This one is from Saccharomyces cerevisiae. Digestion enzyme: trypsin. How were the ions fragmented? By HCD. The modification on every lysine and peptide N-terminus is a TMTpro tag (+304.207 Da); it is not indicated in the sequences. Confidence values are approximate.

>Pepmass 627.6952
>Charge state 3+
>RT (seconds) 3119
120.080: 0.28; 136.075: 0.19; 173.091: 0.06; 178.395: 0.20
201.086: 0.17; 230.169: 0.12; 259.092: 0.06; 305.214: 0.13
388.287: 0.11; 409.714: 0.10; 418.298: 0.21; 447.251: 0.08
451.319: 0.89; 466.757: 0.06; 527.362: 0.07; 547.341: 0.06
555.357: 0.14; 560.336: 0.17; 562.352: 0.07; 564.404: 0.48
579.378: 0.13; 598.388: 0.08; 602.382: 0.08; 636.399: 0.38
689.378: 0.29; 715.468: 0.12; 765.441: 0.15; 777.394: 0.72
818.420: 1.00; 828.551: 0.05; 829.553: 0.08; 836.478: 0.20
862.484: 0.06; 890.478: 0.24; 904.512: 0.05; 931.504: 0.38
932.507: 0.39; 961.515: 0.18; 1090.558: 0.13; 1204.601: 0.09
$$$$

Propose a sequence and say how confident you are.
IEDDIAENIIK [0.90]

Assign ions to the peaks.
305.21 cleaved tag, 418.30 b1, 451.32 y1, 547.34 b2, 564.40 y2, 777.39 b4, 862.48 a5, 890.48 b5, 961.52 b6, 1090.56 b7, 1204.60 b8

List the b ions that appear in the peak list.
b1, b2, b4, b5, b6, b7 and b8.

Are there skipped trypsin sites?
No site was missed.

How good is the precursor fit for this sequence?
The computed m/z is 627.6990; the error is therefore -6.1 ppm.

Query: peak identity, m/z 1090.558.
At m/z 1090.558 the ion is b7, which denotes the first 7 residues (IEDDIAE), charge 1+.